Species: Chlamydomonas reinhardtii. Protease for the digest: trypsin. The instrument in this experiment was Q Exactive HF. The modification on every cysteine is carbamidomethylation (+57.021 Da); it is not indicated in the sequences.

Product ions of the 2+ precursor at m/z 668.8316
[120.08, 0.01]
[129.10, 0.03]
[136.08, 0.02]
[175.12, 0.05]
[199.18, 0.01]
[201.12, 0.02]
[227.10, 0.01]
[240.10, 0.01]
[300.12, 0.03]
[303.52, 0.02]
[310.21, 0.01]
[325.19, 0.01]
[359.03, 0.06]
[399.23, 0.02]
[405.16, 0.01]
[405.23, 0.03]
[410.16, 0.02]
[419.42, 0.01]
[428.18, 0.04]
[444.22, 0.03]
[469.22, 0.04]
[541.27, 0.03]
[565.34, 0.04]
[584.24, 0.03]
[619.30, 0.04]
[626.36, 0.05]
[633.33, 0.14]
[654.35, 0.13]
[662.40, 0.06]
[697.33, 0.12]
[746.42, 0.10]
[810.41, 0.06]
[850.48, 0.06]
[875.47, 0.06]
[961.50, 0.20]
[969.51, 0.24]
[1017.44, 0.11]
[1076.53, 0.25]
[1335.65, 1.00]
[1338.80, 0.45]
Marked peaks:
ion	m/z
y1	175.12
y3	469.22
y4	584.24
y5	697.33
y6	810.41
y10++	619.30
y5-CH4SO	633.33
y6-CH4SO	746.42
y8-CH4SO	961.50
y9-CH4SO	1076.53
imm. F	120.08
Best match: VPDSQILDFM[+15.9949]R (0.90)
Calculated monoisotopic mass: 1335.6493 Da; Precursor error: -0.5 ppm; Matched intensity: 29%; Cleavages seen: 6 of 10; Protein match: Carbonic anhydrase (CAH3, Q39588); Position in protein: 273-283; Species: Chlamydomonas reinhardtii; Precursor neutral mass: 1335.649 Da